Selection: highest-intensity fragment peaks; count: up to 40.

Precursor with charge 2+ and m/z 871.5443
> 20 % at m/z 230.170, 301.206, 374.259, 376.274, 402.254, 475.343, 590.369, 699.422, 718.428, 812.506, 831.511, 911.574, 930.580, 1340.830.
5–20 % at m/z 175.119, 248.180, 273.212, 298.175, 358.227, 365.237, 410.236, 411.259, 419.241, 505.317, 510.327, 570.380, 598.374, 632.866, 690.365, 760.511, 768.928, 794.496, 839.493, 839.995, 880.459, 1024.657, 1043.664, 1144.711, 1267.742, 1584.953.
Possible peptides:
  [TMT6plex]-ATPVTLVLQDVK[TMT6plex], probability 0.99
PTMs: a TMT 6/10/11-plex tag on the N-terminus and a TMT 6/10/11-plex tag on K12
Elemental formula: C74[13C]8H142N16[15N]2O22
Calculated monoisotopic mass: 1741.0755 Da
Intensity explained: 83%
Bonds covered: 10 of 11
Measured neutral mass: 1741.074 Da
Residues whose order the peaks leave open: P3-V4
Fragment annotation: 376.274 is y1, 475.343 is y2, 590.369 is y3, 718.428 is y4, 831.511 is y5, 930.580 is y6, 1043.664 is y7, 1144.711 is y8, 1340.830 is y10, 301.206 is b1, 402.254 is b2, 598.374 is b4, 699.422 is b5, 812.506 is b6, 911.574 is b7, 1024.657 is b8, 1267.742 is b10, 794.496 is b6-H2O, 273.212 is a1, 374.259 is a2, 570.380 is a4, 298.175 is internal TPV, 411.259 is internal PVTL, 510.327 is internal PVTLV, 230.170 is tag ion

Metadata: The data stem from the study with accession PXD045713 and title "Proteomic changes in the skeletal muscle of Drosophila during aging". Sample species: Drosophila melanogaster. Conditions of this sample: run type: fraction series; strain: w1118; material: thorax (skeletal muscle), male; mixed conditions: age 1 week and 8 weeks; fraction: 2. Enzyme: trypsin. Spectra from Orbitrap Fusion, fragmentation method HCD.